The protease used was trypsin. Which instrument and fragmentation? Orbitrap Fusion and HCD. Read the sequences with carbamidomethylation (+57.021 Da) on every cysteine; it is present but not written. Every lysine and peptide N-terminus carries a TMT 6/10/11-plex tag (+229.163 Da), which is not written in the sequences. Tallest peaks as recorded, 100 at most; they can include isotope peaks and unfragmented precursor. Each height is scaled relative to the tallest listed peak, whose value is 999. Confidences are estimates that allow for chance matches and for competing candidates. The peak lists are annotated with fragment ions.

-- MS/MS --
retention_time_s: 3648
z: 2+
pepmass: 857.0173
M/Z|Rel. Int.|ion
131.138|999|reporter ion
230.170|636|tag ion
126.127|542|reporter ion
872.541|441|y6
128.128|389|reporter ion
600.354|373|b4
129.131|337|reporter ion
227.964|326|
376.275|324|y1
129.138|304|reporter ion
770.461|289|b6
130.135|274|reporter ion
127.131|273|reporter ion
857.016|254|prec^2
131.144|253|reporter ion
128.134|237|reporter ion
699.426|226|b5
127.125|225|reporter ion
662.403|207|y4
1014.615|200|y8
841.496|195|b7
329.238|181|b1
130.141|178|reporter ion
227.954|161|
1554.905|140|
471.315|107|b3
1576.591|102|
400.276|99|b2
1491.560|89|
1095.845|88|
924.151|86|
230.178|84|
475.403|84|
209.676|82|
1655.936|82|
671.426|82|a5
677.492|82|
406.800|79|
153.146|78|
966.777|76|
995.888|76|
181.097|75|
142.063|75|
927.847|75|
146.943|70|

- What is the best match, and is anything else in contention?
  VAAEVAAPLSQAK
Confidence: 0.99